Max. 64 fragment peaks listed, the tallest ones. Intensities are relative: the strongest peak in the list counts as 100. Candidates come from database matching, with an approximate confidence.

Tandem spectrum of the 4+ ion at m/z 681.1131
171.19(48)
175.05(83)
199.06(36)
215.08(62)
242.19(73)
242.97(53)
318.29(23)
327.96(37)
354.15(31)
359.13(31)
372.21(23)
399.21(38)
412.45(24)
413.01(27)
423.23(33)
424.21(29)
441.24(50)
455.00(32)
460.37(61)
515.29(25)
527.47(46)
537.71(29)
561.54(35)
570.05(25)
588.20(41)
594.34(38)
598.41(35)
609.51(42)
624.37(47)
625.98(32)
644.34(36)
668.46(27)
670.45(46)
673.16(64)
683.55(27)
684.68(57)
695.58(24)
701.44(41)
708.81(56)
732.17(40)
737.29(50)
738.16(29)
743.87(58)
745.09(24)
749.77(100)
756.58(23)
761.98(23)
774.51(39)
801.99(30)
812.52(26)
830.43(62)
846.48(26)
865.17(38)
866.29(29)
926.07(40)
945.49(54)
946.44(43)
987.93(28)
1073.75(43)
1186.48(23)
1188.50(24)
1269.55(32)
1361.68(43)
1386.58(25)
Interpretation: ESEIQYLKQEISSLKDELQTALR [99%]
Chemical formula: C118H197N31O42; Calculated monoisotopic mass: 2720.4232 Da; Mass error: +0.0 ppm; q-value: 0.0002; Source protein: Myosin phosphatase Rho-interacting protein (MPRIP, Q6WCQ1); Residues: 910-932; Protein's organism: Homo sapiens; Measured neutral mass: 2720.423 Da
Matched peaks:
171.19(48) ?
175.05(83) y1
199.06(36) b2-H2O
215.08(62) ?
242.19(73) ?
242.97(53) ?
318.29(23) ?
327.96(37) ?
354.15(31) ?
359.13(31) y3
372.21(23) ?
399.21(38) ?
412.45(24) ?
413.01(27) ?
423.23(33) ?
424.21(29) ?
441.24(50) ?
455.00(32) ?
460.37(61) y4
515.29(25) ?
527.47(46) ?
537.71(29) ?
561.54(35) ?
570.05(25) ?
588.20(41) y5
594.34(38) ?
598.41(35) ?
609.51(42) ?
624.37(47) ?
625.98(32) ?
644.34(36) ?
668.46(27) ?
670.45(46) ?
673.16(64) ?
683.55(27) ?
684.68(57) ?
695.58(24) ?
701.44(41) y6
708.81(56) ?
732.17(40) ?
737.29(50) y13++
738.16(29) ?
743.87(58) ?
745.09(24) ?
749.77(100) ?
756.58(23) ?
761.98(23) ?
774.51(39) ?
801.99(30) y14++
812.52(26) y7-H2O or b21+++
830.43(62) y7
846.48(26) ?
865.17(38) ?
866.29(29) ?
926.07(40) ?
945.49(54) y8
946.44(43) ?
987.93(28) ?
1073.75(43) y9
1186.48(23) ?
1188.50(24) y20++
1269.55(32) ?
1361.68(43) b11
1386.58(25) ?

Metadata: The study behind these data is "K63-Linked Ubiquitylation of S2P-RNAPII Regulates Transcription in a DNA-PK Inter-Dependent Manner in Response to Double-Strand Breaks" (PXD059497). Sample organism: Homo sapiens. Conditions of this sample: strain: U2OS; material: cell lysate immunoprecipitate; treatment: untreated control; antibody: control IgG; extract: immunoprecipitation, on-bead digestion. Cleaved with trypsin. Note that the data were acquired on Orbitrap Fusion Lumos with HCD fragmentation. Fragment m/z values are accurate only to about 0.5.